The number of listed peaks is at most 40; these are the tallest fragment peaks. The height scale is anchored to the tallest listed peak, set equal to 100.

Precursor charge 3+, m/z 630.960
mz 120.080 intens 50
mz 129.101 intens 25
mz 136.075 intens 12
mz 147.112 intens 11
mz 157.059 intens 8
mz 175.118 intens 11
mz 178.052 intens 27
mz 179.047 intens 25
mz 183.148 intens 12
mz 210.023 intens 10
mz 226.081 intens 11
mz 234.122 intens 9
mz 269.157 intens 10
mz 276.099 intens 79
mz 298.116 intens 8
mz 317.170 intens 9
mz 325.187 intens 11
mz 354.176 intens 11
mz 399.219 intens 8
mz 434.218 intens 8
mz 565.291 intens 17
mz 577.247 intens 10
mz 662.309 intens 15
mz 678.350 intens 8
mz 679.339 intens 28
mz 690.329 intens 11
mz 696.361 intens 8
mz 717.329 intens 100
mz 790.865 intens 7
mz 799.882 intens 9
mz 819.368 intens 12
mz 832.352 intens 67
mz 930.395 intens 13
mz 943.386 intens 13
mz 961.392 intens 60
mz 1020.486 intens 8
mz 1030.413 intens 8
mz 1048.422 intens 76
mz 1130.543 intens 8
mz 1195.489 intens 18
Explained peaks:
ion	m/z
y1 +C(cam)	179.047
y2 +P	276.099
y6	717.329
y7 +D	832.352
y8 +E	961.392
y9 +S	1048.422
y10 +F	1195.489
b6	696.361
y8-H2O	943.386
y9-H2O	1030.413
b2-H2O	226.081
b3-H2O	354.176
b5-NH3	565.291
b6-H2O	678.350
b6-NH3	679.339
b14-NH3++	799.882
imm(F)	120.080
Sequence: QDKPINFSEDTRPSPC(cam)
Probability correct: 0.90
PTMs: carbamidomethylation on C16; Explained intensity: 69%; Bond coverage: 7 of 15; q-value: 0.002; Protein: Large ribosomal subunit protein mL38 (Mrpl38, Q8K2M0); Position in protein: 275-290; Organism: Mus musculus; Precursor neutral mass: 1889.858 Da; Specificity: one end was not made by the enzyme; Residues whose order the peaks leave open: Q1-N6, T11-S14

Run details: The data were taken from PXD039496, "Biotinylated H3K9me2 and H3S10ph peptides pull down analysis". Taxonomy: Mus musculus. Sample conditions: strain: EGFP-SSC cell line; material: spermatogonial stem cell lysate; time: 48 h differentiation co-culture; extract: biotin-streptavidin peptide pull-down, on-bead digest. Proteolysis was carried out with trypsin. Instrument: Orbitrap Fusion Lumos. Where isotope peaks gave a fragment's charge, it was converted to its singly charged m/z.